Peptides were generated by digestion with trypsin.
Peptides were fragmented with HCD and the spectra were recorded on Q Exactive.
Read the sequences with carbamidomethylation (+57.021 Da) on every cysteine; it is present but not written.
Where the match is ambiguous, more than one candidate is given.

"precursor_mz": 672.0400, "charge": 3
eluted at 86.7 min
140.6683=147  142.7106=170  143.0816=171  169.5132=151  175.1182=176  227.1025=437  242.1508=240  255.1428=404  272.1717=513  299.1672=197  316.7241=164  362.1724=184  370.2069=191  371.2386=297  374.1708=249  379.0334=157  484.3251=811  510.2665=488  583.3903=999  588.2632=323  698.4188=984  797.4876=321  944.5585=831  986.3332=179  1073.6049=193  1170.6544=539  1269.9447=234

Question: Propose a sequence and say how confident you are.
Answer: AAVGALITM(+15.99)PEFVDVIVPR 99%

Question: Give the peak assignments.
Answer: 175.1182 is y1, 272.1717 is y2, 371.2386 is y3, 484.3251 is y4, 583.3903 is y5, 698.4188 is y6, 797.4876 is y7, 944.5585 is y8, 1073.6049 is y9, 1170.6544 is y10, 143.0816 is b2, 242.1508 is b3, 299.1672 is b4, 370.2069 is b5, 255.1428 is y2-17, 227.1025 is PE internal, 362.1724 is ITM(+15.99) internal, 374.1708 is PEF internal, 588.2632 is PEFVD internal

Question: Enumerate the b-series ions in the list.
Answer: b2, b3, b4 and b5.

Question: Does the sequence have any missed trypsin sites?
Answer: The peptide contains none.